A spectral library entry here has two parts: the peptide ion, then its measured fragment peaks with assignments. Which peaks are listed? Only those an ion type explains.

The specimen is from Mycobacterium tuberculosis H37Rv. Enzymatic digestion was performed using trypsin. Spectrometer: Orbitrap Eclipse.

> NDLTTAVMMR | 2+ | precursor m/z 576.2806
'175.119': 58 y(1);
'230.078': 32 b(2);
'343.162': 26 b(3);
'536.270': 32 y(4);
'607.313': 25 y(5);
'708.355': 64 y(6);
'809.404': 100 y(7);
'922.495': 39 y(8)
P(correct): 0.99

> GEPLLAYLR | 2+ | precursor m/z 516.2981
'136.075': 3 immonium Y;
'159.076': 12 a(2);
'175.119': 11 y(1);
'183.149': 46 int PL-CO;
'187.071': 9 b(2);
'211.144': 30 int PL;
'284.123': 4 b(3);
'288.203': 3 y(2);
'324.228': 6 int PLL;
'423.266': 44 y(7)^2;
'451.267': 13 y(3);
'522.304': 47 y(4);
'635.388': 100 y(5);
'748.473': 34 y(6);
'845.524': 50 y(7)
P(correct): 0.99

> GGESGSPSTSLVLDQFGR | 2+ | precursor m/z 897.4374
'115.050': 3 b(2);
'157.097': 2 int SP-CO;
'175.118': 3 y(1);
'185.092': 3 int SP;
'187.071': 5 int GE;
'199.071': 3 int ES-H2O;
'217.082': 4 int ES;
'232.092': 2 int SGS;
'232.140': 9 y(2);
'244.093': 8 b(3);
'256.093': 3 int GES-H2O;
'274.103': 3 int GES;
'313.114': 4 b(4)-H2O;
'331.125': 9 b(4);
'370.136': 4 b(5)-H2O;
'379.209': 9 y(3);
'388.147': 4 b(5);
'447.184': 4 a(6);
'457.169': 23 b(6)-H2O;
'475.179': 13 b(6);
'486.256': 4 int PSTSL;
'490.245': 3 y(4)-NH3;
'507.268': 28 y(4);
'554.222': 2 b(7)-H2O;
'585.324': 4 int PSTSLV;
'622.296': 25 y(5);
'641.255': 2 b(8)-H2O;
'651.350': 3 y(12)-H2O^2;
'660.353': 15 y(12)^2;
'660.854': 15 y(12)^2 13C;
'694.863': 3 y(13)-H2O^2;
'735.380': 44 y(6);
'834.448': 33 y(7);
'888.933': 3 precursor-NH3^2;
'947.533': 18 y(8);
'1034.564': 28 y(9);
'1135.613': 19 y(10);
'1222.644': 17 y(11);
'1301.687': 5 y(12)-H2O;
'1302.685': 6 y(12)-H2O 13C;
'1319.698': 100 y(12);
'1406.732': 7 y(13);
'1463.754': 6 y(14);
'1464.751': 6 y(14) 13C
P(correct): 0.99

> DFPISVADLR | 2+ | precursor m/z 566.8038
'120.081': 15 immonium F;
'175.119': 7 y(1);
'183.149': 45 int PI-CO;
'211.144': 14 int PI;
'235.108': 39 a(2);
'258.145': 5 int SVA;
'263.103': 6 b(2);
'280.165': 4 int PIS-H2O;
'288.203': 42 y(2);
'298.176': 6 int PIS;
'360.156': 5 b(3);
'435.757': 26 y(8)^2;
'474.267': 11 y(4);
'573.335': 12 y(5);
'583.309': 6 int PISVAD;
'660.368': 100 y(6);
'773.451': 29 y(7);
'870.503': 47 y(8)
P(correct): 0.99

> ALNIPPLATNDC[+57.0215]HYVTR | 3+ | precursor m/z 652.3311
'136.075': 3 immonium Y;
'157.133': 11 a(2);
'175.118': 4 y(1);
'185.128': 8 b(2);
'200.139': 6 int LN-CO;
'228.133': 4 int LN;
'299.171': 25 b(3);
'329.183': 3 y(5)-H2O^2;
'375.237': 2 y(3);
'379.236': 3 int PPLA;
'384.261': 6 a(4);
'412.257': 3 b(4);
'538.296': 2 y(4);
'618.776': 3 y(10)^2;
'709.357': 4 b(13)^2;
'714.840': 2 y(12)-H2O^2;
'715.327': 2 y(12)-NH3^2;
'723.844': 25 y(12)^2;
'763.368': 4 y(13)-H2O^2;
'763.861': 5 y(13)-NH3^2;
'772.370': 100 y(13)^2;
'835.393': 4 y(6);
'950.427': 4 y(7);
'1165.499': 6 y(9);
'1236.532': 5 y(10);
'1349.627': 3 y(11);
'1446.667': 2 y(12);
'1447.672': 3 y(12) 13C
P(correct): 0.99